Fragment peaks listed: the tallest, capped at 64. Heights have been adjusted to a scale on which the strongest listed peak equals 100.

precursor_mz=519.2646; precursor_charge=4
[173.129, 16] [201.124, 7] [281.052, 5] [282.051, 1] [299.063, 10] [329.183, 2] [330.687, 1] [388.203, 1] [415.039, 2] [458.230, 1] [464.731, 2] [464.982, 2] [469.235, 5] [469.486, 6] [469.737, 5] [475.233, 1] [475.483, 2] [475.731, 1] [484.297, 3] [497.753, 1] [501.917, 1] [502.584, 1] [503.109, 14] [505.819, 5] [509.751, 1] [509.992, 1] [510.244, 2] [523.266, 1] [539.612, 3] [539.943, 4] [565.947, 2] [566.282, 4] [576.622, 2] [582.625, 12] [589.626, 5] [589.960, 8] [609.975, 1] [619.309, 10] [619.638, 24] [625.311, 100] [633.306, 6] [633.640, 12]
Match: SIQEIQELDKDDES(fo)LRK (0.30)
Measured neutral mass: 2073.029 Da
Assigned peaks: 173.13 is a2+, 201.12 is b2+, 329.18 is b3+, 330.69 is y5++, 388.20 is y6++, 458.23 is b4+, 469.24 is y15++++, 469.49 is y15++++ 13C, 469.74 is y15++++ 13C2, 501.92 is y12+++, 539.61 is y13+++, 539.94 is y13+++ 13C, 582.63 is y14+++, 625.31 is y15+++

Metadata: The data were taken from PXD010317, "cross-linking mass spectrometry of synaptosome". Source species: Mus musculus. Cross-linking mass spectrometry with the MS-cleavable cross-linker DSSO was used to map protein-protein interactions and complex architecture in synaptosome and microsome fractions from mouse hippocampus and cerebellum. Each preparation was fractionated by strong cation exchange and the later, higher-charged fractions were analysed by LC-MS. Recorded for this sample: run type: fraction series; strain: C57BL/6; material: cerebellum; extract: synaptosome fraction; treatment: DSSO cross-linking; fraction: SCX fraction 17. Enzyme: trypsin. The peptide ions were fragmented by CID; the mass spectrometer was LTQ Orbitrap Elite.